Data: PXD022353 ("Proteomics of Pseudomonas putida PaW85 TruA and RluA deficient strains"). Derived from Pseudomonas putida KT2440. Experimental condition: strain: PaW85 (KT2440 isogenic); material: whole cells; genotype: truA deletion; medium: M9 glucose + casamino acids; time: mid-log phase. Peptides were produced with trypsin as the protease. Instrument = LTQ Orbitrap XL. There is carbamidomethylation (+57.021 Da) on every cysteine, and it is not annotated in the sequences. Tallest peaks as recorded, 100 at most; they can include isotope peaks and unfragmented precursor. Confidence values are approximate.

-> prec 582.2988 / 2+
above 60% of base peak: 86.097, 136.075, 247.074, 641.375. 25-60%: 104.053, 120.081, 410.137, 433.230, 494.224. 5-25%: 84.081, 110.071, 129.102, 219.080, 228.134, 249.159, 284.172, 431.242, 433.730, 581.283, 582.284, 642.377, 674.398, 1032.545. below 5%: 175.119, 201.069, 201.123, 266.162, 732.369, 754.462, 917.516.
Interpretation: MDYLPLFHK
Confidence in the match: 0.99
Mods: none; Chemical formula: C56H82N12O13S; Monoisotopic mass: 1162.5845 Da; Mass error: -1.2 ppm; Intensity explained: 77%; Bonds covered: 6 of 8; Precursor neutral mass: 1162.583 Da
Peaks accounted for:
84.081	immonium K-NH3
86.097	immonium L/I
104.053	immonium M
110.071	immonium H
120.081	immonium F
129.102	y1-H2O
136.075	immonium Y
219.080	a2
247.074	b2
266.162	y2-H2O
284.172	y2
410.137	b3
431.242	y3
641.375	y5
642.377	y5 iso1
754.462	y6
917.516	y7
1032.545	y8